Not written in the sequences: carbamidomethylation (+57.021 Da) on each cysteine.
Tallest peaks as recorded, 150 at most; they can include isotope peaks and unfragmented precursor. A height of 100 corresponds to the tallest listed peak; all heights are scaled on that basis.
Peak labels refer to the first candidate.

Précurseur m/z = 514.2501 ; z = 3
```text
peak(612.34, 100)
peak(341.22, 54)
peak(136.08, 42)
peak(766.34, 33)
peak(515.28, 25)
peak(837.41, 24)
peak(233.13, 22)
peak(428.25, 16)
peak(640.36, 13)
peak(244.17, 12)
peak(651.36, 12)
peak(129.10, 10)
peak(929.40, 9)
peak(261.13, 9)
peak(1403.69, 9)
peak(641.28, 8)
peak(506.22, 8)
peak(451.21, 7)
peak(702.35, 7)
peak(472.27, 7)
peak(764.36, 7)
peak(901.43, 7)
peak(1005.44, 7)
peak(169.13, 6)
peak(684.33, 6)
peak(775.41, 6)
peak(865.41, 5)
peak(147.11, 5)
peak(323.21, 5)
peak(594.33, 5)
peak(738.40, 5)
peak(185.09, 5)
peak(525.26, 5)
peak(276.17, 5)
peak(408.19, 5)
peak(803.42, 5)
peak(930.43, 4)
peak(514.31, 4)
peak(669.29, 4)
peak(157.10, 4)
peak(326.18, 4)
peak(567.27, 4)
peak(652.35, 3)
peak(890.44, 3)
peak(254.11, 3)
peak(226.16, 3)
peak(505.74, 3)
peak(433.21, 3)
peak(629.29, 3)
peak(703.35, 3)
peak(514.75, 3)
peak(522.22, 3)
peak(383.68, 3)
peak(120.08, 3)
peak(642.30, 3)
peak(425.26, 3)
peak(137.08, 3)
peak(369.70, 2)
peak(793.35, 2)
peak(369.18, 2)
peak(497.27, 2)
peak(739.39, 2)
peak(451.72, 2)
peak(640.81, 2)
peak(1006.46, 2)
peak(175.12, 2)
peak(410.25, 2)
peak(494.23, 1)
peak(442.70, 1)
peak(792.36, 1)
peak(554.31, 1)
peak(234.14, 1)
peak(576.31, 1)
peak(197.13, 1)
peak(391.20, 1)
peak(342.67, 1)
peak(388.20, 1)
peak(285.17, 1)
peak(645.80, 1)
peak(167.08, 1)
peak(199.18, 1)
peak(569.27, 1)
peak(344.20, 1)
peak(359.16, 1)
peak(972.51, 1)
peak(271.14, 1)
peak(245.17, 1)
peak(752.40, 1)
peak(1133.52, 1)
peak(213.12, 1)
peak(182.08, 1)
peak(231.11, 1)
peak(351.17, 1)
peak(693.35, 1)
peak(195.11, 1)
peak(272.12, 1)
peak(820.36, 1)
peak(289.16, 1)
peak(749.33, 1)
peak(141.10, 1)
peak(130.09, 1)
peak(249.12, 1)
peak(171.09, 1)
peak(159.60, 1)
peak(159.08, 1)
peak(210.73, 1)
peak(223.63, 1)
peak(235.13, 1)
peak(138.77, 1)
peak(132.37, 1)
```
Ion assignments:
147.11	y1 +K
244.17	y2 +P
341.22	y3 +P
428.25	y4 +S
612.34	y6 +PS
388.20	y7 2+ +Y
567.27	y10 2+ +KDD
640.81	y11 2+ +F
261.13	b2 +M[Oxidation]I
408.19	b3 +F
766.34	b6 +KDD
383.68	b6 2+
929.40	b7 +Y
129.10	y1-H2O
130.09	y1-NH3
226.16	y2-H2O
323.21	y3-H2O
497.27	y5-H2O
594.33	y6-H2O
494.23	y9-H2O 2+
197.13	b2-CH4SO
344.20	b3-CH4SO
702.35	b6-CH4SO
865.41	b7-CH4SO
233.13	a2
157.10	internal PS-CO
167.08	internal PS-H2O
185.09	internal PS
195.11	internal PP
254.11	internal PSS-H2O
272.12	internal PSS
276.17	internal FK
359.16	internal KDD
369.18	internal PSSP
391.20	internal FKD
506.22	internal FKDD
522.22	internal KDDY
120.08	Imm-F
136.08	Imm-Y
137.08	Imm-Y isotope
234.14	a2 isotope
245.17	y2 isotope
703.35	b6-CH4SO isotope
Peptide call: M[Oxidation]IFKDDYPSSPPK [99%]
Mods: oxidation on M1
Chemical formula: C70H105N15O22S
Theoretical neutral mass: 1539.7279 Da
Precursor mass error: +0.3 ppm
Intensity explained: 63%
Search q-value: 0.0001
Species: Spodoptera frugiperda
Residues whose order the peaks leave open: M1-I2, K4-D6, P8-S9

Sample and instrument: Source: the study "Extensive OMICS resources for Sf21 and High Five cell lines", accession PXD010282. The study's record names Spodoptera frugiperda and Trichoplusia ni. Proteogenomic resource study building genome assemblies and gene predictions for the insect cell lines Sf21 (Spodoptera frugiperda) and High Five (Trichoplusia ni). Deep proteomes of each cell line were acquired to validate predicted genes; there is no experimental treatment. Experimental condition: strain: High Five; material: cells; extract: tryptic peptides, high pH reversed-phase prefractionated; method: MaxQuant Andromeda peak list, HCD FTMS. The protein sample was treated with trypsin for digestion. Note that fragments of known charge are reported as if singly charged.